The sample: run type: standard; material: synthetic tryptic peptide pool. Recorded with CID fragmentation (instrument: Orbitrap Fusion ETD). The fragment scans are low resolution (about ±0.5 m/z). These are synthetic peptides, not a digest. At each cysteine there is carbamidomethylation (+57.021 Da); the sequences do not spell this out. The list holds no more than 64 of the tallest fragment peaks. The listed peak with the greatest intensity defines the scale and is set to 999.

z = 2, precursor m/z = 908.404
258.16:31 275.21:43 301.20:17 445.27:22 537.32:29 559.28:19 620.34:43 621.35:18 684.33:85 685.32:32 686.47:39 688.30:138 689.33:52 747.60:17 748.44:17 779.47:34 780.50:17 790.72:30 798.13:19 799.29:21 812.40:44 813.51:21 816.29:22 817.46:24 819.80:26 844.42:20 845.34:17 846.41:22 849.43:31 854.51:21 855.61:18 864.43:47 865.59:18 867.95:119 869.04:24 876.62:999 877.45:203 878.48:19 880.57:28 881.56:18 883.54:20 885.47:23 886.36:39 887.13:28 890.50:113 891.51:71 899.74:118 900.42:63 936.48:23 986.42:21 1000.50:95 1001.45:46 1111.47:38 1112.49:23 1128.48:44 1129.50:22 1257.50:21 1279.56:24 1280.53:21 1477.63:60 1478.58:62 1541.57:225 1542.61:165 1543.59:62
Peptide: (pyro)-QFWNEQSTKFM(ox)DQK
P(correct): 0.99
Modifications: cyclisation to pyroglutamate on the N-terminus and oxidation on M11
Elemental formula: C81H114N20O26S
Monoisotopic mass: 1814.7934 Da
Intensity explained: 41%
Bonds covered: 9 of 13
Neutral mass: 1814.793 Da
Fragment matches:
258.16 31 y2-17
275.21 43 y2
301.20 17 ?
445.27 22 b3
537.32 29 y4
559.28 19 b4
620.34 43 y10-18^2
621.35 18 ?
684.33 85 y5
685.32 32 y5 M+1
686.47 39 y11^2
688.30 138 b5
689.33 52 b5 M+1
747.60 17 ?
748.44 17 ?
779.47 34 y12^2
780.50 17 ?
790.72 30 ?
798.13 19 ?
799.29 21 b6-17
812.40 44 y6
813.51 21 y6 M+1
816.29 22 b6
817.46 24 ?
819.80 26 ?
844.42 20 ?
845.34 17 ?
846.41 22 ?
849.43 31 ?
854.51 21 ?
855.61 18 ?
864.43 47 ?
865.59 18 ?
867.95 119 ?
869.04 24 ?
876.62 999 ?
877.45 203 ?
878.48 19 ?
880.57 28 ?
881.56 18 ?
883.54 20 ?
885.47 23 b7-18
886.36 39 b7-17
887.13 28 ?
890.50 113 ?
891.51 71 ?
899.74 118 precursor-18^2
900.42 63 ?
936.48 23 ?
986.42 21 b8-18
1000.50 95 y8
1001.45 46 y8 M+1
1111.47 38 y9-17
1112.49 23 y9-17 M+1
1128.48 44 y9
1129.50 22 y9 M+1
1257.50 21 y10
1279.56 24 b10
1280.53 21 b10 M+1
1477.63 60 ?
1478.58 62 ?
1541.57 225 b12
1542.61 165 b12 M+1
1543.59 62 ?